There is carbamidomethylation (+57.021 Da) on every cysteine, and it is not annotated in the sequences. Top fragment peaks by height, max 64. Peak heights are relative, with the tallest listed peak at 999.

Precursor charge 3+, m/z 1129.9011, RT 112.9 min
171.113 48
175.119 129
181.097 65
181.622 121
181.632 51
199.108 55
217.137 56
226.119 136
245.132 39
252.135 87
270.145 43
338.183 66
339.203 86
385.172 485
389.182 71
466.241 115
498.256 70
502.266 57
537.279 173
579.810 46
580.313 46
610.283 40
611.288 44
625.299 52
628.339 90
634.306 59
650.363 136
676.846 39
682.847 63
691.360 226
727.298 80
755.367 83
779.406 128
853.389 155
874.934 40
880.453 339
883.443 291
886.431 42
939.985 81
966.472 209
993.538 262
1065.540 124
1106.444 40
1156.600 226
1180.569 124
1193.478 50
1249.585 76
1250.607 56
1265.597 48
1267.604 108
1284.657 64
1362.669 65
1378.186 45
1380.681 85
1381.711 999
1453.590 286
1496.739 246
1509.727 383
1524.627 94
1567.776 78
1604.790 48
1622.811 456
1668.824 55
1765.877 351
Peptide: LMQDDLHIVDSLELPTADPQYLTELAQYR (almost certain)
Mods: none
Calculated monoisotopic mass: 3386.6704 Da
Share of listed intensity explained: 85%
Cleavages seen: 23 of 28
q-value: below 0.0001
Taxon: Cricetulus griseus
Precursor neutral mass: 3386.681 Da
Stretches of unproven order: L1-M2, Q3-H7
Explained peaks: {"internal PT-CO": 171.113, "y1": 175.119, "internal PT-H2O": 181.097, "internal PT": 199.108, "a2": 217.137, "internal PQ": 226.119, "b2": 245.132, "internal PTA-H2O": 252.135, "internal PTA": 270.145, "y2": 338.183, "internal PTAD": 385.172, "internal PQY": 389.182, "y3": 466.241, "internal PQYL": 502.266, "y4": 537.279, "internal PTADPQ": 610.283, "b11-H2O++": 625.299, "b11++": 634.306, "y5": 650.363, "y11-NH3++": 682.847, "y11++": 691.360, "b13++": 755.367, "y6": 779.406, "b7": 853.389, "y15-NH3++": 874.934, "y7": 880.453, "y15++": 883.443, "y16++": 939.985, "b8": 966.472, "y8": 993.538, "b9": 1065.540, "y9": 1156.600, "b10": 1180.569, "b11-H2O": 1249.585, "b11": 1267.604, "y10": 1284.657, "b12-H2O": 1362.669, "b12": 1380.681, "y11": 1381.711, "y12": 1496.739, "b13": 1509.727, "y13": 1567.776, "b14-H2O": 1604.790, "b14": 1622.811, "y14": 1668.824, "y15": 1765.877}

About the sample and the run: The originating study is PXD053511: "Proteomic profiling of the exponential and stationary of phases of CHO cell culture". This sample is of Cricetulus griseus origin. Sample details: strain: CHO-K1GS (non-antibody producing); material: cell pellet; medium: CD FortiCHO with 4 mM L-glutamine; treatment: cycloheximide before harvest; dose: 100 µg/ml for 5 min; time: 96 h (exponential phase). Peptides were produced with trypsin as the protease. Mass spectrometer Orbitrap Eclipse, fragmentation HCD.